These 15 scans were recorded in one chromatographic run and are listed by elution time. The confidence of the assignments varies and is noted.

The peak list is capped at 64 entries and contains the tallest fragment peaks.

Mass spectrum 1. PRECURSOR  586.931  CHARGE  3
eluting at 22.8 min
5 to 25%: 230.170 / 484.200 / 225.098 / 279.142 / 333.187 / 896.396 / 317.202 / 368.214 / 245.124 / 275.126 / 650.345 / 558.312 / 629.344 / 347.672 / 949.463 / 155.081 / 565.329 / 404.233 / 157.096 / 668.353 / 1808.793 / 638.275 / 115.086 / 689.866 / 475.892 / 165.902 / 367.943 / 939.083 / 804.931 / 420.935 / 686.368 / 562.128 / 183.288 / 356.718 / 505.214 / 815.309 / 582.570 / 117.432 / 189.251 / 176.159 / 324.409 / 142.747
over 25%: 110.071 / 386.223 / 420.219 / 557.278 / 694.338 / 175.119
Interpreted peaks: 175.12 -> y1, 333.19 -> y3, 420.22 -> y4, 557.28 -> y5, 279.14 -> y5++, 694.34 -> y6, 347.67 -> y6++, 896.40 -> y8, 317.20 -> b1, 484.20 -> b2, 638.28 -> b4, 245.12 -> y2-NH3, 386.22 -> b2-H3PO4, 668.35 -> b6-H3PO4, 155.08 -> int PG, 225.10 -> int HS, 275.13 -> int HH, 110.07 -> Imm-H, 230.17 -> tag ion
ID: [TMT6plex]-SS[Phospho]PGAGPSDHHSASR (0.65); else [TMT6plex]-SSPGAGPS[Phospho]DHHSASR (0.30)
From protein: Lysine-specific demethylase 2A (KDM2A, Q9Y2K7)
Residues: 739-753

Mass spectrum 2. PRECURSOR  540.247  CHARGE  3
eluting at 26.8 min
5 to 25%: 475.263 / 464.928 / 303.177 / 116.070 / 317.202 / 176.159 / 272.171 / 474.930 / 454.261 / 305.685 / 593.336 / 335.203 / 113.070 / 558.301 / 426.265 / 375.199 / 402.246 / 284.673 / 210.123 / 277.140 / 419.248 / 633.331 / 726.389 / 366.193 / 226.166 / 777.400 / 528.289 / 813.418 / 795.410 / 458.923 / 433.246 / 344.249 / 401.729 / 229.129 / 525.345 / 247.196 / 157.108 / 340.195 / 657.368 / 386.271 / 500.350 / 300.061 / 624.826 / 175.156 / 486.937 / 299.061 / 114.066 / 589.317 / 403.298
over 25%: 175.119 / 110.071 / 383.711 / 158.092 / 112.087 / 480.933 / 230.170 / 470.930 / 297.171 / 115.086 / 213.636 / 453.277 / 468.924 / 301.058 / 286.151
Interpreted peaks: 175.12 -> y1, 303.18 -> y3, 402.25 -> y4, 317.20 -> b1, 454.26 -> b2, 305.69 -> b3++, 157.11 -> y1-H2O, 158.09 -> y1-NH3, 229.13 -> y2-NH3, 286.15 -> y3-NH3, 558.30 -> y6-H3PO4, 657.37 -> y7-H3PO4, 593.34 -> b3-NH3, 297.17 -> b3-NH3++, 340.20 -> b4-H3PO4++, 383.71 -> b5-H3PO4++, 433.25 -> b6-H3PO4++, 426.27 -> a2, 110.07 -> Imm-H, 112.09 -> Imm-R-NH3, 230.17 -> tag ion
ID: [TMT6plex]-SHRS[Phospho]SVSS[Phospho]VGAR (0.45); else [TMT6plex]-SHRS[Phospho]SVS[Phospho]SVGAR (0.25); else [TMT6plex]-SHRSS[Phospho]VSS[Phospho]VGAR (0.15); else [TMT6plex]-SHRSS[Phospho]VS[Phospho]SVGAR (0.10)

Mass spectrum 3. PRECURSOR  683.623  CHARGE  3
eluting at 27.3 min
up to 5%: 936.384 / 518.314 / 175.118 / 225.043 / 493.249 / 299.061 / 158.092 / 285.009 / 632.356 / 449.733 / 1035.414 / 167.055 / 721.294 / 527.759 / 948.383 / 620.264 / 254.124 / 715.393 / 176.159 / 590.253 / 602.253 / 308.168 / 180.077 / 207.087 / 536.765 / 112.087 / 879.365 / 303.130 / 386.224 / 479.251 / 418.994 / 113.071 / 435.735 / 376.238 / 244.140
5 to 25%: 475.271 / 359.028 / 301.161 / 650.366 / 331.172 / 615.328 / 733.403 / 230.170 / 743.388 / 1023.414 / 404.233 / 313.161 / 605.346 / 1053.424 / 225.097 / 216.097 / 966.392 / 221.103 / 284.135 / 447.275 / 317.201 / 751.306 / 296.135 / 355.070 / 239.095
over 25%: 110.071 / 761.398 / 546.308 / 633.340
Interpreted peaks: 175.12 -> y1, 317.20 -> b1, 404.23 -> b2, 475.27 -> b3, 546.31 -> b4, 633.34 -> b5, 761.40 -> b6, 449.73 -> b7++, 493.25 -> b8++, 536.77 -> b9++, 158.09 -> y1-NH3, 244.14 -> y2-H3PO4, 331.17 -> y3-H3PO4, 620.26 -> y6-H3PO4, 751.31 -> y7-H3PO4, 879.37 -> y8-H3PO4, 966.39 -> y9-H3PO4, 1053.42 -> y10-H3PO4, 386.22 -> b2-H2O, 615.33 -> b5-H2O, 743.39 -> b6-H2O, 527.76 -> b9-H2O++, 376.24 -> a2, 447.28 -> a3, 518.31 -> a4, 605.35 -> a5, 733.40 -> a6, 207.09 -> int HS-H2O, 216.10 -> int SQ, 225.10 -> int HS, 303.13 -> int SSQ, 110.07 -> Imm-H, 112.09 -> Imm-R-NH3, 230.17 -> tag ion
ID: [TMT6plex]-SSAASQHSSQMSSDSS[Phospho]R (0.80); else [TMT6plex]-SSAASQHSSQMSSDS[Phospho]SR (0.15)
From protein: Histone-lysine N-methyltransferase 2A (KMT2A, Q03164)
Residues: 462-478

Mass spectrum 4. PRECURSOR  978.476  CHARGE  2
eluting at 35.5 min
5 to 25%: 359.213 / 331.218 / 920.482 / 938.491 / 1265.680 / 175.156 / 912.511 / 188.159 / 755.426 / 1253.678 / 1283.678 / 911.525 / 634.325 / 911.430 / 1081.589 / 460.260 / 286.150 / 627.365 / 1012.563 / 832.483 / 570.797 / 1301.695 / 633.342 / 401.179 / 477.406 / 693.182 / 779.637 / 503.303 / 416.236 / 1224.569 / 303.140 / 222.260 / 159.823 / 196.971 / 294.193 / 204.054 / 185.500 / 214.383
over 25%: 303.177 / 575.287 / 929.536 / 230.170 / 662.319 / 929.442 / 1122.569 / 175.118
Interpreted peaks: 175.12 -> y1, 303.18 -> y2, 832.48 -> y5, 929.54 -> y6, 359.21 -> b1, 460.26 -> b2, 575.29 -> b3, 662.32 -> b4, 286.15 -> y2-NH3, 401.18 -> y3-NH3, 911.53 -> y6-H2O, 912.51 -> y6-NH3, 1012.56 -> y7-H3PO4, 1283.68 -> y10-H3PO4, 929.44 -> b7-H3PO4, 331.22 -> a1, 634.33 -> a4, 627.37 -> int PGK[TMT6plex]D, 755.43 -> int PGK[TMT6plex]DQ, 230.17 -> tag ion
ID: [TMT6plex]-ETDSPST[Phospho]PGK[TMT6plex]DQR (0.90); else [TMT6plex]-ETDSPS[Phospho]TPGK[TMT6plex]DQR (0.05)
Modifications: a TMT 6/10/11-plex tag on the N-terminus, phosphorylation on T7 and a TMT 6/10/11-plex tag on K10
Chemical formula: C72[13C]8H133N20[15N]2O32P
Matched intensity: 70%
From protein: Retinoic acid-induced protein 1 (RAI1, Q7Z5J4)
Residues: 1130-1142

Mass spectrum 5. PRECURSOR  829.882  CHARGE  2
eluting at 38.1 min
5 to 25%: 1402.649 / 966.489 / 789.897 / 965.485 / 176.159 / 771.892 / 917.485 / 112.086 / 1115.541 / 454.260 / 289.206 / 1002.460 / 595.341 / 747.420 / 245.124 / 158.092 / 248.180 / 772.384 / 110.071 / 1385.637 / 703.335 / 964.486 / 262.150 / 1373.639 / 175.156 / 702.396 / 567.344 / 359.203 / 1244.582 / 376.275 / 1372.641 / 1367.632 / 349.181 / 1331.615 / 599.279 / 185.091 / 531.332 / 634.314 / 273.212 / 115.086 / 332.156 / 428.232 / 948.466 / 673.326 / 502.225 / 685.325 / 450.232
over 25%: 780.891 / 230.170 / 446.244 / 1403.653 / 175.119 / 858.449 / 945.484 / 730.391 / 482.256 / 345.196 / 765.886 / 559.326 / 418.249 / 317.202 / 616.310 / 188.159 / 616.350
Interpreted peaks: 175.12 -> y1, 262.15 -> y2, 349.18 -> y3, 450.23 -> y4, 317.20 -> b1, 446.24 -> b2, 559.33 -> b3, 616.35 -> b4, 730.39 -> b5, 858.45 -> b6, 945.48 -> b7, 158.09 -> y1-NH3, 245.12 -> y2-NH3, 332.16 -> y3-NH3, 616.31 -> y6-H3PO4, 703.34 -> y7-H3PO4, 1002.46 -> y10-H3PO4, 1115.54 -> y11-H3PO4, 1244.58 -> y12-H3PO4, 428.23 -> b2-H2O, 289.21 -> a1, 418.25 -> a2, 531.33 -> a3, 702.40 -> a5, 917.49 -> a7, 780.89 -> p-H3PO4++, 185.09 -> int SP, 112.09 -> Imm-R-NH3, 230.17 -> tag ion
ID: [TMT6plex]-SELGNQSPS[Phospho]TSSR (0.65); else [TMT6plex]-SELGNQS[Phospho]PSTSSR (0.30)
From protein: Torsin-1A-interacting protein 1 (TOR1AIP1, Q5JTV8)
Residues: 309-321

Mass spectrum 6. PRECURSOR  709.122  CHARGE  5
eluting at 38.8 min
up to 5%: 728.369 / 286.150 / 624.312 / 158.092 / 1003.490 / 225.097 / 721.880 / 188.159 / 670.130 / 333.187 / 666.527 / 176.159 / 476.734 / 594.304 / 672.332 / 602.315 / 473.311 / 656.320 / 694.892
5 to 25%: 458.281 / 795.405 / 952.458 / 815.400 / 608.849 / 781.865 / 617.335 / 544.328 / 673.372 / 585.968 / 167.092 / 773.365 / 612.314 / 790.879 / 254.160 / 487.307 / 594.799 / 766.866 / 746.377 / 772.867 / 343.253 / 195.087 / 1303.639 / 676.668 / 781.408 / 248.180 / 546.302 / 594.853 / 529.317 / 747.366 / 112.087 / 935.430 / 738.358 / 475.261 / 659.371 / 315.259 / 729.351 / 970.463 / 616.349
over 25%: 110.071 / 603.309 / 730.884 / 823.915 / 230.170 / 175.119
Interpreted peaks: 175.12 -> y1, 475.26 -> y4, 546.30 -> y5, 617.34 -> y6, 746.38 -> y7, 343.25 -> b1, 458.28 -> b2, 529.32 -> b3, 616.35 -> b4, 487.31 -> b5++, 544.33 -> b6++, 608.85 -> b7++, 673.37 -> b8++, 730.88 -> b9++, 795.41 -> b10++, 823.92 -> b11++, 624.31 -> b13+++, 158.09 -> y1-NH3, 286.15 -> y2-NH3, 728.37 -> y7-H2O, 729.35 -> y7-NH3, 815.40 -> y8-H3PO4, 952.46 -> y9-H3PO4, 476.73 -> y9-H3PO4++, 603.31 -> y11-H3PO4++, 721.88 -> b9-H2O++, 315.26 -> a1, 167.09 -> int GH-CO, 195.09 -> int GH, 225.10 -> int HS, 254.16 -> int PR, 110.07 -> Imm-H, 112.09 -> Imm-R-NH3, 230.17 -> tag ion
ID: [TMT6plex]-IDASK[TMT6plex]NEEDEGHSNSS[Phospho]PRHS[Phospho]EAATAQR (0.55); else [TMT6plex]-IDASK[TMT6plex]NEEDEGHS[Phospho]NSSPRHS[Phospho]EAATAQR (0.25); else [TMT6plex]-IDASK[TMT6plex]NEEDEGHS[Phospho]NSS[Phospho]PRHSEAATAQR (0.10)
From protein: Heterogeneous nuclear ribonucleoprotein D0 (HNRNPD, Q14103)
Residues: 68-94

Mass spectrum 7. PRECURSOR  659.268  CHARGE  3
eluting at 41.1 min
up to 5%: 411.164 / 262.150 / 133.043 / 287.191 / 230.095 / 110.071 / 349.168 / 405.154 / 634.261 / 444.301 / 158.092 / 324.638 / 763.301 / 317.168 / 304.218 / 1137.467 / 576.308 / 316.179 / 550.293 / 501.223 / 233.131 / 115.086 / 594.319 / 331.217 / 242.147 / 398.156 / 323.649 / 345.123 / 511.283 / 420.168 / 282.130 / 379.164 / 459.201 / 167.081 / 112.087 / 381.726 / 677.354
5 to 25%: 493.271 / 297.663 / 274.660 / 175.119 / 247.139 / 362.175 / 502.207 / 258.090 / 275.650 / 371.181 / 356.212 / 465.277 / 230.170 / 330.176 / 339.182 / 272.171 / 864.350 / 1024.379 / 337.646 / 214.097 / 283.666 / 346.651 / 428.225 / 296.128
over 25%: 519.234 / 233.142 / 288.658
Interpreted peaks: 175.12 -> y1, 262.15 -> y2, 519.23 -> y4, 634.26 -> y5, 763.30 -> y6, 864.35 -> y7, 1024.38 -> y8, 1137.47 -> y9, 287.19 -> b1, 296.13 -> b3++, 346.65 -> b4++, 420.17 -> b5++, 158.09 -> y1-NH3, 405.15 -> y3-NH3, 501.22 -> y4-H2O, 502.21 -> y4-NH3, 356.21 -> b2-H3PO4, 493.27 -> b3-H3PO4, 247.14 -> b3-H3PO4++, 594.32 -> b4-H3PO4, 297.66 -> b4-H3PO4++, 337.65 -> b4-H2O++, 371.18 -> b5-H3PO4++, 411.16 -> b5-H2O++, 230.10 -> int PC[Carbamidomethyl]-CO, 258.09 -> int PC[Carbamidomethyl], 345.12 -> int PC[Carbamidomethyl]S, 362.18 -> int TM[Oxidation]L, 110.07 -> Imm-H, 112.09 -> Imm-R-NH3, 133.04 -> Imm-C(cam), 230.17 -> tag ion
ID: [TMT6plex]-GS[Phospho]HTM[Oxidation]LC[Carbamidomethyl]TEDPC[Carbamidomethyl]SR (0.95)
Modifications: a TMT 6/10/11-plex tag on the N-terminus, phosphorylation on S2, oxidation on M5, carbamidomethylation on C7 and carbamidomethylation on C12
Chemical formula: C71[13C]4H124N22[15N]O31PS3
Matched intensity: 61%
From protein: Desmoglein-3 (DSG3, P32926)
Residues: 984-997

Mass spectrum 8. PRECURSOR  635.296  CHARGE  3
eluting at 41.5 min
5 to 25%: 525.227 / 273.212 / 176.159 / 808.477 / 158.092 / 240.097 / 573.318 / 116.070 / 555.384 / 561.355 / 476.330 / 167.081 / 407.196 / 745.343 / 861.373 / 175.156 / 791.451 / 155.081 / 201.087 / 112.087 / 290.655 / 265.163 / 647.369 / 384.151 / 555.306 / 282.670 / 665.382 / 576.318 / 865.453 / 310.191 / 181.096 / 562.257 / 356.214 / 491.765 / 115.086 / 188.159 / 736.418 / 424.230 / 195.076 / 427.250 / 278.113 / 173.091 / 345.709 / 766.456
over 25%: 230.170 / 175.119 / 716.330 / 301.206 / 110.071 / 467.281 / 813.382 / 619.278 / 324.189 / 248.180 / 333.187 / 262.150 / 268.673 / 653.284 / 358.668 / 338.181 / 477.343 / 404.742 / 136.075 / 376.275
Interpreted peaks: 175.12 -> y1, 333.19 -> y3, 562.26 -> y6, 619.28 -> y7, 716.33 -> y8, 358.67 -> y8++, 813.38 -> y9, 407.20 -> y9++, 301.21 -> b1, 158.09 -> y1-NH3, 467.28 -> b3-H3PO4, 665.38 -> b5-H3PO4, 745.34 -> b5-H2O, 736.42 -> b6-H3PO4, 865.45 -> b7-H3PO4, 273.21 -> a1, 384.15 -> int PGGGD, 112.09 -> Imm-R-NH3, 230.17 -> tag ion
ID: [TMT6plex]-APS[Phospho]PTAEQPPGGGDSAR (0.99)
Modifications: a TMT 6/10/11-plex tag on the N-terminus and phosphorylation on S3
Chemical formula: C73[13C]4H124N22[15N]O31P
Matched intensity: 45%
From protein: NGFI-A-binding protein 2 (NAB2, Q15742)
Residues: 4-20

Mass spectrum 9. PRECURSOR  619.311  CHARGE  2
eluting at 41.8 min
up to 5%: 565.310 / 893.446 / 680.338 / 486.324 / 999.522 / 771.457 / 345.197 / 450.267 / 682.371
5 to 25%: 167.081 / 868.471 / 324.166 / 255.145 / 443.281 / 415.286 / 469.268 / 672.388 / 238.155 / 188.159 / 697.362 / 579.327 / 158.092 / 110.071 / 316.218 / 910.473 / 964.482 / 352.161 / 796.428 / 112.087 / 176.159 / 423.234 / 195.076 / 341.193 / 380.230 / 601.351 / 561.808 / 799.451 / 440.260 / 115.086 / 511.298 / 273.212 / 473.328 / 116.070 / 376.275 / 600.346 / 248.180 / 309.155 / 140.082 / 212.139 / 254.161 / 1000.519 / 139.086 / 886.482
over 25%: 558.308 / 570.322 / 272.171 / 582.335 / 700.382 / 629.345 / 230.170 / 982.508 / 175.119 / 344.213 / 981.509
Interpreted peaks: 175.12 -> y1, 272.17 -> y2, 344.21 -> b1, 443.28 -> b2, 558.31 -> b3, 629.35 -> b4, 700.38 -> b5, 799.45 -> b6, 158.09 -> y1-NH3, 254.16 -> y2-H2O, 255.15 -> y2-NH3, 341.19 -> y3-H3PO4, 440.26 -> y4-H3PO4, 511.30 -> y5-H3PO4, 582.34 -> y6-H3PO4, 697.36 -> y7-H3PO4, 796.43 -> y8-H3PO4, 682.37 -> b5-H2O, 868.47 -> b7-H3PO4, 316.22 -> a1, 415.29 -> a2, 601.35 -> a4, 672.39 -> a5, 771.46 -> a6, 570.32 -> p-H3PO4++, 112.09 -> Imm-R-NH3, 230.17 -> tag ion
ID: [TMT6plex]-NVDAAVS[Phospho]PR (0.99)
Modifications: a TMT 6/10/11-plex tag on the N-terminus and phosphorylation on S7
Chemical formula: C46[13C]4H86N14[15N]O19P
Matched intensity: 69%
From protein: Msx2-interacting protein (SPEN, Q96T58)
Residues: 2095-2103

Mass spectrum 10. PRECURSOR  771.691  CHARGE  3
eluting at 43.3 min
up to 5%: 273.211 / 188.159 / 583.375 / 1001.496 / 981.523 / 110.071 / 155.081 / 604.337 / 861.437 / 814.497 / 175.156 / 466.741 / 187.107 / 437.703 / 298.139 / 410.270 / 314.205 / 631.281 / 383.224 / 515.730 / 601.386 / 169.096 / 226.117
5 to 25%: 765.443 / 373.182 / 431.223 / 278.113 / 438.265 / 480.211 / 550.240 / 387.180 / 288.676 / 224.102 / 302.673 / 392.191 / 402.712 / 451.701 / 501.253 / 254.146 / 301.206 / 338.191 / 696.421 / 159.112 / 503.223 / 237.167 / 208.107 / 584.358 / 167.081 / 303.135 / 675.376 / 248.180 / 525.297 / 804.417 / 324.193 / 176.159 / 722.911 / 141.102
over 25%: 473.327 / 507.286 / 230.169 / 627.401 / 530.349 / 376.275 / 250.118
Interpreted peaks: 376.28 -> y1, 473.33 -> y2, 237.17 -> y2++, 530.35 -> y3, 627.40 -> y4, 314.21 -> y4++, 301.21 -> b1, 438.27 -> b2, 303.14 -> b3++, 387.18 -> b5++, 451.70 -> b6++, 480.21 -> b7++, 515.73 -> b8++, 696.42 -> y5-H3PO4, 507.29 -> b3-H3PO4, 254.15 -> b3-H3PO4++, 604.34 -> b4-H3PO4, 302.67 -> b4-H3PO4++, 675.38 -> b5-H3PO4, 338.19 -> b5-H3PO4++, 804.42 -> b6-H3PO4, 402.71 -> b6-H3PO4++, 861.44 -> b7-H3PO4, 431.22 -> b7-H3PO4++, 466.74 -> b8-H3PO4++, 550.24 -> b9-H2O++, 273.21 -> a1, 410.27 -> a2, 141.10 -> int PA-CO, 155.08 -> int PG, 159.11 -> int SV-CO, 169.10 -> int PA, 187.11 -> int SV, 298.14 -> int PAE, 110.07 -> Imm-H, 230.17 -> tag ion
ID: [TMT6plex]-AHS[Phospho]PAEGASVESSS[Phospho]PGPK[TMT6plex] (0.60); else [TMT6plex]-AHS[Phospho]PAEGAS[Phospho]VESSSPGPK[TMT6plex] (0.25); else [TMT6plex]-AHS[Phospho]PAEGASVES[Phospho]SSPGPK[TMT6plex] (0.05); else [TMT6plex]-AHS[Phospho]PAEGASVESS[Phospho]SPGPK[TMT6plex] (0.05)
From protein: Folliculin (FLCN, Q8NFG4)
Residues: 60-77

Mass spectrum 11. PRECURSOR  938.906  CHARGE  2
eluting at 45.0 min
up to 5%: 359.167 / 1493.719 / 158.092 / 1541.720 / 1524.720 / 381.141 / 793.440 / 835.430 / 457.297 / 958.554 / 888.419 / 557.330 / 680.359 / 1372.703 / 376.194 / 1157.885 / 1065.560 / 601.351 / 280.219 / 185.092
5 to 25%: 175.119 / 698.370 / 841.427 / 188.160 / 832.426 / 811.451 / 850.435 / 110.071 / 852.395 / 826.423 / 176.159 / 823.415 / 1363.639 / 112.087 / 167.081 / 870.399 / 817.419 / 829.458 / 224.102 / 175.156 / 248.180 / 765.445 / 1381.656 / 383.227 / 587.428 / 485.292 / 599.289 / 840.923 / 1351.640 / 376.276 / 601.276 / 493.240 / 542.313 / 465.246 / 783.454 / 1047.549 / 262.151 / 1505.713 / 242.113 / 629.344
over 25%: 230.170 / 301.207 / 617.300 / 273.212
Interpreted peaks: 175.12 -> y1, 262.15 -> y2, 376.19 -> y3, 617.30 -> y6, 301.21 -> b1, 485.29 -> b3, 542.31 -> b4, 629.34 -> b5, 158.09 -> y1-NH3, 359.17 -> y3-NH3, 599.29 -> y6-H2O, 870.40 -> y9-H3PO4, 698.37 -> b6-H3PO4, 811.45 -> b7-H3PO4, 273.21 -> a1, 457.30 -> a3, 601.35 -> a5, 224.10 -> int PSG-H2O, 242.11 -> int PSG, 112.09 -> Imm-R-NH3, 230.17 -> tag ion
ID: [TMT6plex]-APSGSS[Phospho]LPSS[Phospho]PGSNSR (0.50); else [TMT6plex]-APSGSSLPS[Phospho]S[Phospho]PGSNSR (0.35); else [TMT6plex]-APSGSS[Phospho]LPS[Phospho]SPGSNSR (0.05)
From protein: BTB/POZ domain-containing protein 9 (BTBD9, Q96Q07)
Residues: 590-605

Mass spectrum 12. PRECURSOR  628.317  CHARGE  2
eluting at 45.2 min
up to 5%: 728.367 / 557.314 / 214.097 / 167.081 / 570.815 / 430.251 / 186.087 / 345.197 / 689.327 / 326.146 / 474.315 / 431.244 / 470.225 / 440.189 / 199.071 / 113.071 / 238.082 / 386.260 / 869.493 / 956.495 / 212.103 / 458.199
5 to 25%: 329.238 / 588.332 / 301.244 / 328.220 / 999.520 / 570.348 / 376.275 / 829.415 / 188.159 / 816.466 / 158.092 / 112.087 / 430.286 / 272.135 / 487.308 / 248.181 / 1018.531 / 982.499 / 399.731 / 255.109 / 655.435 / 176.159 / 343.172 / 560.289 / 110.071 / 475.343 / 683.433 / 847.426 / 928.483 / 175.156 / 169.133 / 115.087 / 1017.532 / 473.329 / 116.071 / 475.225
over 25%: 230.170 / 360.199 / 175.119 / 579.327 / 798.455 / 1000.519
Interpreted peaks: 175.12 -> y1, 360.20 -> y3, 475.23 -> y4, 329.24 -> b1, 430.29 -> b2, 487.31 -> b3, 158.09 -> y1-NH3, 272.14 -> y2-NH3, 343.17 -> y3-NH3, 458.20 -> y4-NH3, 728.37 -> y7-H3PO4, 829.42 -> y8-H3PO4, 570.35 -> b4-H3PO4, 683.43 -> b5-H3PO4, 798.46 -> b6-H3PO4, 869.49 -> b7-H3PO4, 301.24 -> a1, 579.33 -> p-H3PO4++, 186.09 -> int AN, 112.09 -> Imm-R-NH3, 230.17 -> tag ion
ID: [TMT6plex]-VTGT[Phospho]LDANR (0.99)
Modifications: a TMT 6/10/11-plex tag on the N-terminus and phosphorylation on T4
Chemical formula: C46[13C]4H88N14[15N]O20P
Matched intensity: 58%
From protein: Fascin (FSCN1, Q16658)
Residues: 400-408

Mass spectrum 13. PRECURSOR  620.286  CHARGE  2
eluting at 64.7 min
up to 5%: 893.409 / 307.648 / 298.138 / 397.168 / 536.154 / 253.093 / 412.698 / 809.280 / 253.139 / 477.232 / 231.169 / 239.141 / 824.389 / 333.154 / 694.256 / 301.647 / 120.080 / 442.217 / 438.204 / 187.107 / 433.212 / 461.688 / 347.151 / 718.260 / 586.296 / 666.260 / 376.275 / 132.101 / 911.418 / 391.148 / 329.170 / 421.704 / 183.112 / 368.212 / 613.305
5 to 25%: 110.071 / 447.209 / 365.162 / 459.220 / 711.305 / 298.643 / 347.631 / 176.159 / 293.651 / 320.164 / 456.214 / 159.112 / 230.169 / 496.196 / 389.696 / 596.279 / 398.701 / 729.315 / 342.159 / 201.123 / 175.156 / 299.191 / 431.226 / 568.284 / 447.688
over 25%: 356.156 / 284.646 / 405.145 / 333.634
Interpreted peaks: 132.10 -> y1, 231.17 -> y2, 397.17 -> b1, 694.26 -> b3, 809.28 -> b4, 405.15 -> b4++, 461.69 -> b5++, 459.22 -> b2-H3PO4, 596.28 -> b3-H3PO4, 711.31 -> b4-H3PO4, 356.16 -> b4-H3PO4++, 824.39 -> b5-H3PO4, 412.70 -> b5-H3PO4++, 911.42 -> b6-H3PO4, 456.21 -> b6-H3PO4++, 496.20 -> b6-H2O++, 666.26 -> a3, 159.11 -> int SV-CO, 183.11 -> int LS-H2O, 187.11 -> int SV, 201.12 -> int LS, 253.09 -> int HD, 110.07 -> Imm-H, 230.17 -> tag ion
ID: [TMT6plex]-S[Phospho]C[Carbamidomethyl]HDLSVL (0.99)
Modifications: a TMT 6/10/11-plex tag on the N-terminus, phosphorylation on S1 and carbamidomethylation on C2
Chemical formula: C46[13C]4H84N12[15N]O19PS
Matched intensity: 48%

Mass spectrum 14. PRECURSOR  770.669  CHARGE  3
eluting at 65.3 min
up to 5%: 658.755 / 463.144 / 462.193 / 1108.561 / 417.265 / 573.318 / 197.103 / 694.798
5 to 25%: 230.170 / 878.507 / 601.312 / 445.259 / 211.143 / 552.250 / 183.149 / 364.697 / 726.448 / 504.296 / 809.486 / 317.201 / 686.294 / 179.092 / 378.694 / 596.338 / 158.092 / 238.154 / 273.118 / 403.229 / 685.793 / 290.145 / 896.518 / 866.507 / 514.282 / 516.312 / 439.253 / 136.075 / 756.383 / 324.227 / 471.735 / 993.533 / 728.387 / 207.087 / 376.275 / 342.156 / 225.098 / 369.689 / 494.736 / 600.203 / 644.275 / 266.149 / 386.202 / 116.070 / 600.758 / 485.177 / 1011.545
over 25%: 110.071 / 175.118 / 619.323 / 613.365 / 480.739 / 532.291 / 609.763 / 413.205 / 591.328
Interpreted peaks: 175.12 -> y1, 290.15 -> y2, 403.23 -> y3, 516.31 -> y4, 613.37 -> y5, 726.45 -> y6, 317.20 -> b1, 445.26 -> b2, 532.29 -> b3, 619.32 -> b4, 756.38 -> b5, 378.69 -> b5++, 462.19 -> b6++, 658.76 -> b9++, 158.09 -> y1-NH3, 273.12 -> y2-NH3, 386.20 -> y3-NH3, 596.34 -> y5-NH3, 809.49 -> y7-H3PO4, 896.52 -> y8-H3PO4, 1011.55 -> y9-H3PO4, 685.79 -> y11-NH3++, 514.28 -> b3-H2O, 601.31 -> b4-H2O, 369.69 -> b5-H2O++, 413.21 -> b6-H3PO4++, 494.74 -> b7-H3PO4++, 552.25 -> b8-H3PO4++, 609.76 -> b9-H3PO4++, 417.27 -> a2, 504.30 -> a3, 591.33 -> a4, 728.39 -> a5, 183.15 -> int LP-CO, 197.10 -> int SH-CO, 207.09 -> int SH-H2O, 211.14 -> int LP, 225.10 -> int SH, 324.23 -> int LPL, 439.25 -> int PLID, 110.07 -> Imm-H, 136.08 -> Imm-Y, 230.17 -> tag ion, 686.29 -> y11-NH3++ M+1
ID: [TMT6plex]-SQSSHS[Phospho]YDDST[Phospho]LPLIDR (0.80); else [TMT6plex]-SQSSHS[Phospho]YDDS[Phospho]TLPLIDR (0.15)
From protein: Catenin delta-1 (CTNND1, O60716)
Residues: 859-875

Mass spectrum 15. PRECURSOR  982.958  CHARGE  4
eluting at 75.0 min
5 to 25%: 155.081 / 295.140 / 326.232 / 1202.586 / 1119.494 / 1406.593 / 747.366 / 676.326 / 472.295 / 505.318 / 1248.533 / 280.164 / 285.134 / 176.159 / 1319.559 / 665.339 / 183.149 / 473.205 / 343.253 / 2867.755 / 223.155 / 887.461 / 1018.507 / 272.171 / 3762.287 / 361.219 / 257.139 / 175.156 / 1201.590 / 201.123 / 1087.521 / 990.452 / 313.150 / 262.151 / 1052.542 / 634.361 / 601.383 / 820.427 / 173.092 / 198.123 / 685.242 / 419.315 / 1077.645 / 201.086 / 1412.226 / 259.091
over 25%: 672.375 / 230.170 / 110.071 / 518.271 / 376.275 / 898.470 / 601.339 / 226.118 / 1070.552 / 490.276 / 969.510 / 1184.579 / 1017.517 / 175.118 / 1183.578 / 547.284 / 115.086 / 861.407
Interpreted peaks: 175.12 -> y1, 262.15 -> y2, 361.22 -> y3, 547.28 -> y5, 676.33 -> y6, 747.37 -> y7, 861.41 -> y8, 990.45 -> y9, 1119.49 -> y10, 1248.53 -> y11, 1319.56 -> y12, 1406.59 -> y13, 343.25 -> b1, 472.30 -> b2, 601.34 -> b3, 672.38 -> b4, 898.47 -> b6, 969.51 -> b7, 1070.55 -> b8, 1052.54 -> b8-H2O, 295.14 -> int QPS-H2O, 313.15 -> int QPS, 230.17 -> tag ion
ID: [TMT6plex]-IEEAPEATPQPSQPGPSS[Phospho]PISLSAEEENAEGEVSR (0.50); else [TMT6plex]-IEEAPEATPQPS[Phospho]QPGPSSPISLSAEEENAEGEVSR (0.20); else [TMT6plex]-IEEAPEATPQPSQPGPSSPIS[Phospho]LSAEEENAEGEVSR (0.15); else [TMT6plex]-IEEAPEATPQPSQPGPS[Phospho]SPISLSAEEENAEGEVSR (0.10)
From protein: SWI/SNF-related matrix-associated actin-dependent regulator of chromatin subfamily A containing DEAD/H box 1 (SMARCAD1, Q9H4L7)
Residues: 17-51

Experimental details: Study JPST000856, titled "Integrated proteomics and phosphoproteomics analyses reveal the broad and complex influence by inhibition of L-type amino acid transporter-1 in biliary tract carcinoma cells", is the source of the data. Species of origin: Homo sapiens. Sample conditions: strain: KKU-213; material: biliary tract cancer cells; extract: IMAC phosphopeptide enrichment. Digestion enzyme: trypsin. Spectrometer: Q Exactive.